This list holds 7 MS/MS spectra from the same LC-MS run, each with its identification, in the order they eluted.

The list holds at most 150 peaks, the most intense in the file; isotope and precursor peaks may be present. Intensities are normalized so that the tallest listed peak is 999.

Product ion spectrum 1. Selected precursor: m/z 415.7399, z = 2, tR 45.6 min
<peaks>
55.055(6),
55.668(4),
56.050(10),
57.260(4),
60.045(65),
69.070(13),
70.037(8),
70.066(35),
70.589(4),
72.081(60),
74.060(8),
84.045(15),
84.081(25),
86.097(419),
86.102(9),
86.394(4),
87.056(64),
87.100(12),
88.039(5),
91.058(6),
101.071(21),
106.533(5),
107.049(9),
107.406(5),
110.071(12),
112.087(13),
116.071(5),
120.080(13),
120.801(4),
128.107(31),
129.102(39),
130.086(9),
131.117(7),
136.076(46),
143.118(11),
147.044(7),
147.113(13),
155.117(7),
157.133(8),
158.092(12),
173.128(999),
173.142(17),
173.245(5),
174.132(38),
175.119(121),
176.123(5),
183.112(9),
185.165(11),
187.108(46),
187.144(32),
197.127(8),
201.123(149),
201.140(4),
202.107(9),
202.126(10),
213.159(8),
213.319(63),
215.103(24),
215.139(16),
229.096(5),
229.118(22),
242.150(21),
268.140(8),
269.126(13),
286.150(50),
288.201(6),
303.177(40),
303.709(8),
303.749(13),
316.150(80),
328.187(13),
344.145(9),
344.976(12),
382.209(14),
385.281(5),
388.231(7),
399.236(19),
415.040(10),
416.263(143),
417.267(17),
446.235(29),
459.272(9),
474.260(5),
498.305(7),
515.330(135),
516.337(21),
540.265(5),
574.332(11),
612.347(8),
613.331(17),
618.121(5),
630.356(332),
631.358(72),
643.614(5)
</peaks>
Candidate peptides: {"SLDVLQR": 0.98}
Theoretical neutral mass: 829.4658 Da; Share of listed intensity explained: 75%; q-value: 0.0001; Species: Fructobacillus tropaeoli
Assigned peaks: 173.13 (a(2)) | 86.10 (imm L/I) | 630.36 (y(5)) | 201.12 (b(2)) | 515.33 (y(4)) | 175.12 (y(1)) | 316.15 (b(3)) | 631.36 (y(5) iso1) | 60.05 (a(1)) | 72.08 (imm V) | 286.15 (y(2)-NH3) | 187.11 (int DV-CO) | 303.18 (y(2)) | 174.13 (a(2) iso1) | 215.10 (int DV) | 229.12 (int LD) | 516.34 (y(4) iso1) | 101.07 (imm Q) | 242.15 (int LQ) | 399.24 (y(3)-NH3) | 613.33 (y(5)-NH3) | 84.05 (imm Q-NH3) | 328.19 (int LDV) | 112.09 (imm R-NH3) | 158.09 (y(1)-NH3) | 185.17 (int VL-CO) | 202.13 (b(2) iso1) | 183.11 (b(2)-H2O) | 612.35 (y(5)-H2O) | 213.16 (int VL) | 498.31 (y(4)-NH3) | 88.04 (imm D) | 176.12 (y(1) iso1)

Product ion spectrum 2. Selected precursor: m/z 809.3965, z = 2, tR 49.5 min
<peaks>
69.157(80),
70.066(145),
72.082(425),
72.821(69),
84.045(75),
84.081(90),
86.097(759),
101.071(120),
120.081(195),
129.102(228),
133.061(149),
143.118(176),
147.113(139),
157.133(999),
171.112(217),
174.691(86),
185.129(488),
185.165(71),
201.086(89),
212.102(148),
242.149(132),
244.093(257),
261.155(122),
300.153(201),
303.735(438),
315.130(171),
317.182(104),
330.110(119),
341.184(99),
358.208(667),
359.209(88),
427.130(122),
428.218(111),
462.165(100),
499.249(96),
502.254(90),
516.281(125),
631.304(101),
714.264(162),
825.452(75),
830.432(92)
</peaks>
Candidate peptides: {"AIDQAM[+15.9949]IDLDGTPNK": 0.99}
Theoretical neutral mass: 1616.7716 Da; Share of listed intensity explained: 65%; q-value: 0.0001; Species: Fructobacillus tropaeoli
Assigned peaks: 157.13 (a(2)) | 86.10 (imm L/I) | 358.21 (y(3)) | 185.13 (b(2)) | 244.09 (int DQ) | 129.10 (y(1)-H2O) | 300.15 (b(3)) | 315.13 (int DQA) | 212.10 (int PN) | 70.07 (imm P) | 147.11 (y(1)) | 516.28 (y(5)) | 261.16 (y(2)) | 101.07 (imm Q) | 428.22 (b(4)) | 631.30 (y(6)) | 462.17 (int DQAM[+15.9949]) | 341.18 (y(3)-NH3) | 499.25 (b(5)) | 84.08 (imm K-NH3) | 359.21 (y(3) iso1) | 84.05 (imm Q-NH3)

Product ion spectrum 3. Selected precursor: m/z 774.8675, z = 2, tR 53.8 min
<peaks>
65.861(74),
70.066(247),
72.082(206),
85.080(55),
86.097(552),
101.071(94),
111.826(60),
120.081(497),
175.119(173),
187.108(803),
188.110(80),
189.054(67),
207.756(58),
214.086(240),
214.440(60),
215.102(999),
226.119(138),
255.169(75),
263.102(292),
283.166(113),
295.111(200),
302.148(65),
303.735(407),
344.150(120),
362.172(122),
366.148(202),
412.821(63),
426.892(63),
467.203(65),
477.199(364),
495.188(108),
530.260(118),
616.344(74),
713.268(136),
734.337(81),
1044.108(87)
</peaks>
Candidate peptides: {"DVFDLPQSGAQTDR": 0.90}
Theoretical neutral mass: 1547.7216 Da; Share of listed intensity explained: 65%; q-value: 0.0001
Assigned peaks: 215.10 (b(2)) | 187.11 (a(2)) | 86.10 (imm L/I) | 120.08 (imm F) | 477.20 (b(4)) | 263.10 (int FD) | 70.07 (imm P) | 72.08 (imm V) | 175.12 (y(1)) | 226.12 (int PQ) | 362.17 (b(3)) | 101.07 (imm Q) | 734.34 (y(7)) | 188.11 (a(2) iso1)

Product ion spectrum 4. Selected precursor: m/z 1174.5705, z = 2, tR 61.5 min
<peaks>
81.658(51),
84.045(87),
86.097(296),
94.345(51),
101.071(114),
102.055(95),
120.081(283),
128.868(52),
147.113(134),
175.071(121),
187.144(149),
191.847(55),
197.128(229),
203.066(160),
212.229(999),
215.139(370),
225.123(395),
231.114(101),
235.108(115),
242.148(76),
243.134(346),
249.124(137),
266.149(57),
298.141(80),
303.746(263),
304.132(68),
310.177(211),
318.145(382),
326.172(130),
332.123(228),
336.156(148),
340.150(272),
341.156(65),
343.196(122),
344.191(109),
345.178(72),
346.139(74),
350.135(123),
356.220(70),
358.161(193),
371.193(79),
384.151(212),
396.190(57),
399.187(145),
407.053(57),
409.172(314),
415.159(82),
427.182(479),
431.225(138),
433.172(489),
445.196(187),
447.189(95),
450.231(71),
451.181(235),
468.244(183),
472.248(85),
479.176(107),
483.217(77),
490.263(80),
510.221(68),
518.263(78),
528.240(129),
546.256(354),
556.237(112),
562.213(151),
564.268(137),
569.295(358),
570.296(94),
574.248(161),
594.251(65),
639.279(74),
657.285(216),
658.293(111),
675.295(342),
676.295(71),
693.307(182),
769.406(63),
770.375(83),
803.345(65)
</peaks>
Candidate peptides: {"EIDSFTIQPGNDVYTVTGTYK": 0.90}
Theoretical neutral mass: 2347.1220 Da; Share of listed intensity explained: 51%; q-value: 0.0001; Species: Fructobacillus tropaeoli
Assigned peaks: 427.18 (b(4)-H2O) | 225.12 (b(2)-H2O) | 318.15 (int SFT-H2O) | 215.14 (a(2)) | 569.30 (y(5)) | 243.13 (b(2)) | 675.30 (b(6)-H2O) | 86.10 (imm L/I) | 120.08 (imm F) | 340.15 (b(3)-H2O) | 451.18 (int DSFT) | 332.12 (int DSF-H2O) | 384.15 (int PGND) | 310.18 (y(2)) | 358.16 (b(3)) | 445.20 (b(4)) | 468.24 (y(4)) | 693.31 (b(6)) | 574.25 (b(5)-H2O) | 336.16 (int SFT) | 147.11 (y(1)) | 350.14 (int DSF) | 343.20 (int TIQ) | 101.07 (imm Q) | 102.06 (a(1)) | 570.30 (y(5) iso1) | 84.05 (imm E-H2O) | 490.26 (int FTIQ) | 483.22 (int PGNDV) | 450.23 (y(4)-H2O) | 676.30 (b(6)-H2O iso1) | 341.16 (b(3)-H2O iso1) | 769.41 (y(7))

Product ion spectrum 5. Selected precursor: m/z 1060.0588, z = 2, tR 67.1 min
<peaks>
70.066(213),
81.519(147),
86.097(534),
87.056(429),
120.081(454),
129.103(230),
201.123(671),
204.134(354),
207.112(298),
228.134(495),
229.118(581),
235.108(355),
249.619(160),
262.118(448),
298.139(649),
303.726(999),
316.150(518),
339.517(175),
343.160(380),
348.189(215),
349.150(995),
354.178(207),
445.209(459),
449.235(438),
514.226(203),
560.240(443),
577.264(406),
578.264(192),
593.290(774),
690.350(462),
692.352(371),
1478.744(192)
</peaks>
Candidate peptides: {"DISFNLPAGQTLGIVGSTGSGK": 0.90}
Theoretical neutral mass: 2118.0957 Da; Share of listed intensity explained: 83%; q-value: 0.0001
Assigned peaks: 349.15 (int SFN) | 593.29 (y(7)) | 201.12 (a(2)) | 298.14 (b(3)-H2O) | 229.12 (b(2)) | 86.10 (imm L/I) | 316.15 (b(3)) | 228.13 (int NL) | 690.35 (b(6)) | 445.21 (b(4)-H2O) | 120.08 (imm F) | 262.12 (int FN) | 560.24 (b(5)-NH3) | 449.24 (y(5)) | 87.06 (imm N) | 577.26 (b(5)) | 692.35 (y(8)) | 235.11 (int SF) | 204.13 (y(2)) | 207.11 (int SF-CO) | 129.10 (y(1)-H2O) | 348.19 (y(4)) | 70.07 (imm P) | 354.18 (int PAGQ) | 578.26 (b(5) iso1)

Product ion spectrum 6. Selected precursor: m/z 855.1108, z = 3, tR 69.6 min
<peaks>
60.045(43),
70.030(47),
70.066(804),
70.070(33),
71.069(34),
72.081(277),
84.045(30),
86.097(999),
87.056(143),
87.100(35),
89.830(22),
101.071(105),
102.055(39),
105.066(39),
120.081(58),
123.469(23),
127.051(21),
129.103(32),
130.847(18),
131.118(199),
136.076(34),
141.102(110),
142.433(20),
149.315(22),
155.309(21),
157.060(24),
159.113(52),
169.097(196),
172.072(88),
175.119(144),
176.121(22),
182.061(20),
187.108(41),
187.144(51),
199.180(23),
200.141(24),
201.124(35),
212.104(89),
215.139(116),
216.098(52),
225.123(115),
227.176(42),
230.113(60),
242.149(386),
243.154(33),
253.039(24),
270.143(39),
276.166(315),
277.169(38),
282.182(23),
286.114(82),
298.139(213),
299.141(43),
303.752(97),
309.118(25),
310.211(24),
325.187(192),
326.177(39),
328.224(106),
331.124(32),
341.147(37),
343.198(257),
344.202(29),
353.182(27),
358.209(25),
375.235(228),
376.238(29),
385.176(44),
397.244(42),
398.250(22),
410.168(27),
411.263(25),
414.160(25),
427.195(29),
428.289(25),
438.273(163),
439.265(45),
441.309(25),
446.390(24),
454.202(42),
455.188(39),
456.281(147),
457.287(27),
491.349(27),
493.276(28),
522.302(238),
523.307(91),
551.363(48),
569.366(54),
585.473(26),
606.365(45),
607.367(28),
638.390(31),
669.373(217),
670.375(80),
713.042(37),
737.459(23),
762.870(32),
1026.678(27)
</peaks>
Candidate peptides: {"IQTLLSVNGNPAESQDNLFFVTR": 0.90}
Theoretical neutral mass: 2562.3078 Da; Share of listed intensity explained: 81%; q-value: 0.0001; Species: Fructobacillus tropaeoli
Assigned peaks: 86.10 (imm L/I) | 70.07 (imm P) | 242.15 (b(2)) | 276.17 (y(2)) | 72.08 (imm V) | 343.20 (b(3)) | 522.30 (y(4)) | 375.24 (y(3)) | 669.37 (y(5)) | 298.14 (int PAE) | 169.10 (int PA) | 325.19 (b(3)-H2O) | 438.27 (b(4)-H2O) | 456.28 (b(4)) | 175.12 (y(1)) | 87.06 (imm N) | 215.14 (int TL) | 225.12 (b(2)-NH3) | 141.10 (int PA-CO) | 328.22 (int TLL) | 101.07 (imm Q) | 523.31 (y(4) iso1) | 212.10 (int NP) | 172.07 (int NG) | 286.11 (int NGN) | 670.38 (y(5) iso1) | 230.11 (int QT) | 120.08 (imm F) | 569.37 (b(5)) | 216.10 (int SQ) | 159.11 (int SV-CO) | 187.14 (int TL-CO) | 299.14 (int PAE iso1) | 60.05 (imm S) | 227.18 (int LL) | 187.11 (int SV) | 102.06 (imm E) | 277.17 (y(2) iso1) | 87.10 (imm L/I iso1) | 201.12 (int LS) | 71.07 (imm P iso1) | 243.15 (b(2) iso1) | 331.12 (int SQD) | 638.39 (b(6)-H2O) | 84.05 (imm E-H2O) | 376.24 (y(3) iso1) | 344.20 (b(3) iso1) | 457.29 (b(4) iso1) | 428.29 (a(4)) | 358.21 (y(3)-NH3) | 310.21 (int TLL-H2O) | 199.18 (int LL-CO) | 737.46 (b(7)-H2O) | 176.12 (y(1) iso1)

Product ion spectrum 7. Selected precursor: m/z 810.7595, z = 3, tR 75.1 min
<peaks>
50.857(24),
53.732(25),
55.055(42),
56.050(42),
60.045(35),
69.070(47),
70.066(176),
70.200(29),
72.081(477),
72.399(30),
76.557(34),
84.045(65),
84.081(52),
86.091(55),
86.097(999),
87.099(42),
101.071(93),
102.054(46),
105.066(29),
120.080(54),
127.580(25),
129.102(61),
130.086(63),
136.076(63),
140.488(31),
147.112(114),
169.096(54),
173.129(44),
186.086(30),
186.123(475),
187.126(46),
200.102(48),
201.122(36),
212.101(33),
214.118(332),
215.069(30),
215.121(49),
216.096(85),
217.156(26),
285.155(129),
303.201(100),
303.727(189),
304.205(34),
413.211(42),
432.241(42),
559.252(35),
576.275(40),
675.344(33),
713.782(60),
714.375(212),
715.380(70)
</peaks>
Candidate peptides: {"NVAQYVANVITSISQQPNAEGVK": 0.90}
Theoretical neutral mass: 2429.2551 Da; Share of listed intensity explained: 84%; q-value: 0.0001; Species: Fructobacillus tropaeoli
Assigned peaks: 86.10 (imm L/I) | 72.08 (imm V) | 186.12 (a(2)) | 214.12 (b(2)) | 714.38 (y(7)) | 70.07 (imm P) | 285.16 (b(3)) | 147.11 (y(1)) | 303.20 (y(3)) | 101.07 (imm Q) | 216.10 (int SQ) | 715.38 (y(7) iso1) | 84.05 (imm E-H2O) | 136.08 (imm Y) | 130.09 (y(1)-NH3) | 129.10 (y(1)-H2O) | 84.08 (imm K-NH3) | 215.12 (b(2) iso1) | 200.10 (int AQ) | 187.13 (a(2) iso1) | 102.05 (imm E) | 173.13 (int SI-CO) | 432.24 (y(4)) | 413.21 (b(4)) | 87.10 (imm L/I iso1) | 576.28 (b(5)) | 201.12 (int SI) | 559.25 (b(5)-NH3) | 60.05 (imm S) | 304.21 (y(3) iso1) | 675.34 (b(6)) | 212.10 (int PN) | 186.09 (int AN)

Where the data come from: The sample was prepared from Fructobacillus tropaeoli. The study examines how the lactic acid bacterium Fructobacillus tropaeoli CRL 2034 makes selenoproteins. Cells were grown with 0 or 5 ppm selenium, and their cell-free extracts were separated by size-exclusion chromatography with selenium detection by ICP-MS. The main selenium peak was then digested and analysed by shotgun proteomics. Sample conditions: strain: CRL 2034; material: cell-free extract; medium: MRSf; time: 24 h growth; extract: size-exclusion chromatography selenium peak fraction, trypsin digest. The proteins were cleaved with trypsin. Acquisition: HCD on Q Exactive HF.